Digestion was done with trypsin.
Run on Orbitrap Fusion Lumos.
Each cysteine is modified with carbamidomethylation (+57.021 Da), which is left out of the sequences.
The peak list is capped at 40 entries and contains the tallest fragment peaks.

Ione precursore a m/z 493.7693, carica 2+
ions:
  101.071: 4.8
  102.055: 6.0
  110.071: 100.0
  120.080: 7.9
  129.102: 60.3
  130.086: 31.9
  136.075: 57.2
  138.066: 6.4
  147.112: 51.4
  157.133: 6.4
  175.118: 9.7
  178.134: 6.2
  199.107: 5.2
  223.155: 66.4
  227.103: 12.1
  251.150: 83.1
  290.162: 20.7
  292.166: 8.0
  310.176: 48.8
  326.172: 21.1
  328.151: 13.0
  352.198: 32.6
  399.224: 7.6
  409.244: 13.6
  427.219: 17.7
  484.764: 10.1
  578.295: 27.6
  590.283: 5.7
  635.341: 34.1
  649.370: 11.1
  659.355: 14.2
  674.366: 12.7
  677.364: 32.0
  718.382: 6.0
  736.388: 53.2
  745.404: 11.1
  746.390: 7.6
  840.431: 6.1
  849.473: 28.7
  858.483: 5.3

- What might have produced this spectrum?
  HLTPEVYK
Match confidence: 99%

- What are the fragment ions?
  imm(E)	102.055
imm(H)	110.071
y1-H2O	129.102
y1-NH3	130.086
imm(Y)	136.075
y1	147.112
int. TP	199.107
a2	223.155
int. PE	227.103
b2	251.150
y2-H2O	292.166
y2	310.176
int. PEV	326.172
int. TPE	328.151
b3	352.198
y3	409.244
int. TPEV	427.219
precursor-H2O++	484.764
b5	578.295
y5	635.341
a6	649.370
b6-H2O	659.355
b6	677.364
y6-H2O	718.382
y6	736.388
b7	840.431
y7	849.473

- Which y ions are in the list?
  y1, y2, y3, y5, y6 and y7.

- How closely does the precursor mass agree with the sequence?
  Taking 493.7689 as the calculated m/z, the error equals +0.8 ppm.

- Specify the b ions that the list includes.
  b2, b3, b5, b6 and b7.

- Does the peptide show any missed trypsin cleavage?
  No, none.